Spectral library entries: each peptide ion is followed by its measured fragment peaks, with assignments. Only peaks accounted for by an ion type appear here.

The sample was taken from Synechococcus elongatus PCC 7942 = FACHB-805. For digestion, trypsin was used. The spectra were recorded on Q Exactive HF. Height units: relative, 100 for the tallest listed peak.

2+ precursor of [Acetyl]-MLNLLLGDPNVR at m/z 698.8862
1. mass = 112.0875 abundance = 4 ion = immonium R-NH3
2. mass = 158.0925 abundance = 6 ion = y1-NH3
3. mass = 174.0585 abundance = 5 ion = b1
4. mass = 175.1190 abundance = 29 ion = y1
5. mass = 257.1611 abundance = 3 ion = y2-NH3
6. mass = 274.1876 abundance = 4 ion = y2
7. mass = 287.1424 abundance = 23 ion = b2
8. mass = 311.1715 abundance = 4 ion = internal PNV
9. mass = 341.2184 abundance = 6 ion = internal LNL
10. mass = 371.2046 abundance = 3 ion = y3-NH3
11. mass = 401.1857 abundance = 27 ion = b3
12. mass = 468.2569 abundance = 10 ion = y4-NH3
13. mass = 485.2832 abundance = 100 ion = y4
14. mass = 514.2693 abundance = 11 ion = b4
15. mass = 657.3315 abundance = 11 ion = y6
16. mass = 770.4158 abundance = 12 ion = y7
17. mass = 883.5018 abundance = 8 ion = y8
Assignment confidence: confident, 99%

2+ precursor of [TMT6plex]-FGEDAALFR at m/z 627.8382
1. mass = 112.0874 abundance = 14 ion = immonium R-NH3
2. mass = 120.0812 abundance = 36 ion = immonium F
3. mass = 158.0926 abundance = 27 ion = y1-NH3
4. mass = 175.1192 abundance = 100 ion = y1
5. mass = 230.1704 abundance = 76 ion = tag ion
6. mass = 305.1609 abundance = 12 ion = y2-NH3
7. mass = 406.2656 abundance = 13 ion = a2
8. mass = 434.2603 abundance = 30 ion = b2
9. mass = 577.3461 abundance = 36 ion = y5
10. mass = 678.3298 abundance = 31 ion = b4
11. mass = 749.3671 abundance = 23 ion = b5
12. mass = 820.4042 abundance = 28 ion = b6
Assignment confidence: confident, 99%

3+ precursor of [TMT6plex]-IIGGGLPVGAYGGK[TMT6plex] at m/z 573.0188
1. mass = 136.0758 abundance = 65 ion = immonium Y
2. mass = 169.1336 abundance = 41 ion = internal PV-CO
3. mass = 193.0972 abundance = 2 ion = internal YG-CO
4. mass = 197.1286 abundance = 14 ion = internal PV
5. mass = 207.1129 abundance = 5 ion = internal AY-CO
6. mass = 221.0921 abundance = 3 ion = internal YG
7. mass = 228.1345 abundance = 2 ion = internal IGG
8. mass = 230.1703 abundance = 37 ion = tag ion
9. mass = 235.1076 abundance = 2 ion = internal AY
10. mass = 254.1499 abundance = 38 ion = internal PVG
11. mass = 315.2594 abundance = 8 ion = a1
12. mass = 325.1870 abundance = 7 ion = internal GGLP
13. mass = 327.1945 abundance = 2 ion = y4++
14. mass = 343.2542 abundance = 19 ion = b1
15. mass = 376.2757 abundance = 18 ion = y1
16. mass = 428.3439 abundance = 2 ion = a2
17. mass = 433.2971 abundance = 28 ion = y2
18. mass = 456.3382 abundance = 10 ion = b2
19. mass = 490.3186 abundance = 88 ion = y3
20. mass = 513.3604 abundance = 4 ion = b3
21. mass = 570.3810 abundance = 10 ion = b4
22. mass = 599.4077 abundance = 7 ion = a5
23. mass = 627.4026 abundance = 80 ion = b5
24. mass = 653.3818 abundance = 29 ion = y4
25. mass = 712.4917 abundance = 30 ion = a6
26. mass = 724.4190 abundance = 6 ion = y5
27. mass = 740.4866 abundance = 100 ion = b6
28. mass = 781.4402 abundance = 24 ion = y6
29. mass = 837.5392 abundance = 2 ion = b7
30. mass = 880.5089 abundance = 5 ion = y7
31. mass = 936.6068 abundance = 3 ion = b8
32. mass = 993.6292 abundance = 6 ion = b9
33. mass = 1064.6660 abundance = 2 ion = b10
Assignment confidence: confident, 99%